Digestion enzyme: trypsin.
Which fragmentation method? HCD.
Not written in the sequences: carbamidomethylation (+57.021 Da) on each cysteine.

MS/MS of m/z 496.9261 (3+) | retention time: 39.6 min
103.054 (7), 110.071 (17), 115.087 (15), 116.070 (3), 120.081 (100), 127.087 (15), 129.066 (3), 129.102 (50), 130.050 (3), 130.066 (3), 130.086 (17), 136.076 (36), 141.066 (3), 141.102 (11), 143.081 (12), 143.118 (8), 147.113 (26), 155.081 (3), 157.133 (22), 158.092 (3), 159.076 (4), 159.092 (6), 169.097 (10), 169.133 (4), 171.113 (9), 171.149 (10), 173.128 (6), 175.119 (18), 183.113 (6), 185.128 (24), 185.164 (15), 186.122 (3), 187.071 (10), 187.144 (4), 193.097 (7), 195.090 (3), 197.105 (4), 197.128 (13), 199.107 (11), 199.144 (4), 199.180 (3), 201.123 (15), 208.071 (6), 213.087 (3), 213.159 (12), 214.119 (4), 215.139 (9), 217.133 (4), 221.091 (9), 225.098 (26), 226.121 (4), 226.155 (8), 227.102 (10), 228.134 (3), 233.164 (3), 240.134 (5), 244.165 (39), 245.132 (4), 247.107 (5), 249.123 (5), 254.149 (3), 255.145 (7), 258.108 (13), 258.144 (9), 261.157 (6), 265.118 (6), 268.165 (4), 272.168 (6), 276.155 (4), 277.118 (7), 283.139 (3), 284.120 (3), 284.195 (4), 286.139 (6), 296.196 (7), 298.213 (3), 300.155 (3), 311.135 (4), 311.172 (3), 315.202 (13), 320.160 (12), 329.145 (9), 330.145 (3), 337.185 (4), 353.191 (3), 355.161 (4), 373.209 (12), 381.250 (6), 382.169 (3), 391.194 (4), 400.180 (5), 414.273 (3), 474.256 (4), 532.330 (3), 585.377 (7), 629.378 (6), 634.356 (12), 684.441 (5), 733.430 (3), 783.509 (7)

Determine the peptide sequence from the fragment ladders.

Precursor m/z = 496.9261, charge = 3+, neutral mass = 1487.756 Da.

In the y series, reading runs from the C-terminus and begins at water plus a proton (19.018):
y1 147.113: +128.095 = K
y2 244.165: +97.052 = P
y3 315.202: +71.037 = A
y4 414.273: +99.071 = V
y6 634.356: +220.083 = perhaps G + Y (order unknown)
y7 733.430: +99.074 = V
Step from the final y ion to the whole peptide (MH+): 755.33 = a gap, not read here

Take a proton (1.007) as the start and read the b series from the N-terminus:
b2 143.081: +142.074 = possibly A + A
b3 214.119: +71.038 = A
b4 329.145: +115.026 = possibly D
b5 400.180: +71.035 = A

Between the cleavages of b 400.180 and y 733.430, by the precursor mass: 356.16 = a gap, not read here

Result: [gap 142.074]A[gap 115.026]A[gap 356.16]V[gap 220.083]VAPK, incomplete where a mass is shown.

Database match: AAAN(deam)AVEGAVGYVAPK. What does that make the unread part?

- AA: calculated 142.074, observed 142.074
- N(deam): calculated 115.027, observed 115.026
- VEGA: calculated 356.170, observed 356.16
- GY: calculated 220.085, observed 220.083
Whole peptide: calculated 1487.762 Da, measured 1487.756.

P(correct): 0.99
Marked peaks:
* 115.087 = a2
* 129.102 = y1-18
* 130.086 = y1-17
* 136.076 = immonium Y
* 143.081 = b2
* 147.113 = y1
* 186.122 = a3
* 214.119 = b3
* 226.155 = y2-18
* 228.134 = GAV internal
* 244.165 = y2
* 258.108 = AAN(deam) internal
* 268.165 = VAP internal
* 286.139 = N(deam)AV internal
* 300.155 = AVE internal
* 311.135 = b4-18
* 315.202 = y3
* 320.160 = VGY internal
* 329.145 = b4
* 382.169 = b5-18
* 400.180 = b5
* 414.273 = y4
* 634.356 = y6
* 733.430 = y7